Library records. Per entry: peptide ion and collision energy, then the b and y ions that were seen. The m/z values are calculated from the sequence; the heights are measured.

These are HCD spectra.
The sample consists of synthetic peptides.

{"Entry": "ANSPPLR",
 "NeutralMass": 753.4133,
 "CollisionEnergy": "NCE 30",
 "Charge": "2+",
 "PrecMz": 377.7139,
 "peakList": [[175.12, 35, "y1"], [186.09, 38, "b2"], [241.66, 38, "y4 2+"], [273.12, 4, "b3"], [288.20, 4, "y2"], [385.26, 100, "y3"], [482.31, 100, "y4"], [569.34, 79, "y5"], [683.38, 8, "y6"]]}

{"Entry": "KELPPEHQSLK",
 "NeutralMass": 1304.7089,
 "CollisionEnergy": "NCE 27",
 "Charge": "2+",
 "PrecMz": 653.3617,
 "peakList": [[147.11, 8, "y1"], [258.14, 5, "b2"], [371.23, 54, "b3"], [468.25, 12, "y8 2+"], [524.79, 11, "y9 2+"], [580.31, 8, "b10 2+"], [589.31, 8, "y10 2+"], [838.44, 20, "y7"], [935.49, 100, "y8"], [1048.58, 22, "y9"], [1159.61, 8, "b10"], [1177.62, 11, "y10"]]}

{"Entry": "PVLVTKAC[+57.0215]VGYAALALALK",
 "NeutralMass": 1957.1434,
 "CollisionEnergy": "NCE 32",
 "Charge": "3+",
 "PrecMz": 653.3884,
 "peakList": [[147.11, 60, "y1"], [197.13, 100, "b2"], [260.20, 28, "y2"], [310.21, 24, "b3"], [331.23, 19, "y3"], [444.32, 13, "y4"], [515.36, 15, "y5"], [628.44, 22, "y6"], [665.86, 18, "b13 2+"], [699.48, 27, "y7"], [724.92, 16, "y14 2+"], [770.51, 23, "y8"], [775.44, 15, "y15 2+"], [824.98, 16, "y16 2+"], [881.52, 44, "y17 2+"], [931.05, 20, "y18 2+"], [990.60, 47, "y10"], [1249.70, 22, "y12"], [1320.73, 16, "y13"]]}

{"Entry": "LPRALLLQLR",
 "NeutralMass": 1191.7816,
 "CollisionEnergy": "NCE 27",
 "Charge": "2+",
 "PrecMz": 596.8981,
 "peakList": [[175.12, 100, "y1"], [367.25, 17, "b3"], [453.30, 14, "b8 2+"], [491.83, 56, "y8 2+"], [540.36, 23, "y9 2+"], [777.53, 18, "b7"], [826.55, 60, "y7"], [905.59, 43, "b8"], [1018.68, 39, "b9"]]}

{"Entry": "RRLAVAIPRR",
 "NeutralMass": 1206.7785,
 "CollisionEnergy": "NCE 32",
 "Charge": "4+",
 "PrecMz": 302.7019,
 "peakList": [[157.11, 26, "b2 2+"], [175.12, 100, "y1"], [213.65, 3, "b3 2+"], [214.64, 25, "y3 2+"], [249.17, 23, "b4 2+"], [271.18, 19, "y4 2+"], [298.70, 54, "b5 2+"], [299.20, 16, "y8 3+"], [306.70, 42, "y5 2+"], [313.21, 3, "b2"], [331.22, 3, "y2"], [334.22, 87, "b6 2+"], [345.23, 8, "b9 3+"], [351.23, 38, "y9 3+"], [356.23, 34, "y6 2+"], [390.76, 14, "b7 2+"], [391.75, 29, "y7 2+"], [428.27, 41, "y3"], [439.29, 5, "b8 2+"], [448.30, 11, "y8 2+"], [497.33, 7, "b4"], [541.36, 5, "y4"], [596.40, 14, "b5"], [612.39, 9, "y5"], [667.44, 10, "b6"], [711.46, 1, "y6"], [780.52, 1, "b7"], [782.50, 1, "y7"]]}

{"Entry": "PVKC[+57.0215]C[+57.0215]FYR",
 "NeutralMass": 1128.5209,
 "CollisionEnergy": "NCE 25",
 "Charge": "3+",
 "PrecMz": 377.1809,
 "peakList": [[163.12, 1, "b3 2+"], [169.59, 1, "y2 2+"], [175.12, 10, "y1"], [197.13, 6, "b2"], [243.13, 4, "y3 2+"], [243.13, 4, "b4 2+"], [323.14, 4, "y4 2+"], [323.15, 4, "b5 2+"], [325.22, 2, "b3"], [338.18, 31, "y2"], [396.68, 2, "b6 2+"], [403.16, 6, "y5 2+"], [467.21, 100, "y6 2+"], [478.21, 1, "b7 2+"], [485.25, 26, "y3"], [485.25, 26, "b4"], [516.74, 98, "y7 2+"], [645.28, 19, "y4"], [645.28, 19, "b5"], [792.35, 1, "b6"], [805.31, 55, "y5"], [933.41, 2, "y6"]]}

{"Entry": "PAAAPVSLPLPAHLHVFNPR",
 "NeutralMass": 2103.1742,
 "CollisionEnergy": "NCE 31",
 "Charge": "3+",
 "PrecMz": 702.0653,
 "peakList": [[169.10, 40, "b2"], [175.12, 4, "y1"], [240.13, 100, "b3"], [272.17, 7, "y2"], [311.17, 62, "b4"], [385.21, 2, "y6 2+"], [386.21, 3, "y3"], [408.22, 5, "b5"], [441.75, 1, "y7 2+"], [507.29, 3, "b6"], [510.28, 5, "y8 2+"], [533.28, 9, "y4"], [594.32, 35, "b7"], [594.33, 35, "y10 2+"], [611.85, 1, "b13 2+"], [632.35, 6, "y5"], [650.87, 3, "y11 2+"], [699.39, 45, "y12 2+"], [707.41, 4, "b8"], [755.94, 8, "y13 2+"], [769.41, 15, "y6"], [799.45, 17, "y14 2+"], [848.99, 6, "y15 2+"], [882.49, 7, "y7"], [897.51, 68, "y16 2+"], [933.03, 7, "y17 2+"], [968.55, 10, "y18 2+"], [1004.07, 3, "y19 2+"], [1019.55, 4, "y8"], [1085.64, 1, "b12"], [1090.59, 2, "y9"], [1187.64, 19, "y10"], [1300.73, 2, "y11"], [1397.78, 23, "y12"], [1597.90, 2, "y14"]]}

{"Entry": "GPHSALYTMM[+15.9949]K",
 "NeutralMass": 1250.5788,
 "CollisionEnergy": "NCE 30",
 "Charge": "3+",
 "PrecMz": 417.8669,
 "peakList": [[147.11, 25, "y1"], [155.08, 8, "b2"], [263.62, 12, "y4 2+"], [292.14, 12, "b3"], [294.15, 59, "y2"], [345.15, 13, "y5 2+"], [379.17, 7, "b4"], [414.21, 2, "b8 2+"], [425.19, 60, "y3"], [450.21, 38, "b5"], [526.24, 100, "y4"], [563.29, 68, "b6"], [689.30, 32, "y5"], [726.36, 10, "b7"]]}

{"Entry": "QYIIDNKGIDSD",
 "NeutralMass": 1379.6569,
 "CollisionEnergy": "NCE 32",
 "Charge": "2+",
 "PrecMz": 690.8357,
 "peakList": [[134.04, 39, "y1"], [221.08, 43, "y2"], [292.13, 100, "b2"], [336.10, 16, "y3"], [405.21, 49, "b3"], [506.21, 13, "y5"], [634.30, 42, "y6"], [748.35, 58, "y7"], [863.37, 99, "y8"], [976.46, 87, "y9"], [1089.54, 51, "y10"]]}

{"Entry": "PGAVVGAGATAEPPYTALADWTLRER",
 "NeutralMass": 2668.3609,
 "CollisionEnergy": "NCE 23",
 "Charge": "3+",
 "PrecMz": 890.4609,
 "peakList": [[155.08, 6, "b2"], [175.12, 6, "y1"], [226.12, 29, "b3"], [325.19, 71, "b4"], [424.26, 66, "b5"], [430.74, 24, "y6 2+"], [481.28, 15, "b6"], [552.31, 34, "b7"], [609.34, 10, "b8"], [680.37, 18, "b9"], [781.42, 13, "b10"], [796.41, 3, "y13 2+"], [844.94, 47, "y14 2+"], [852.46, 9, "b11"], [860.47, 7, "y6"], [909.46, 31, "y15 2+"], [944.98, 29, "y16 2+"], [981.50, 13, "b12"], [995.51, 41, "y17 2+"], [1031.02, 23, "y18 2+"], [1059.53, 75, "y19 2+"], [1095.05, 27, "y20 2+"], [1123.56, 100, "y21 2+"], [1173.10, 57, "y22 2+"], [1222.63, 8, "y23 2+"]]}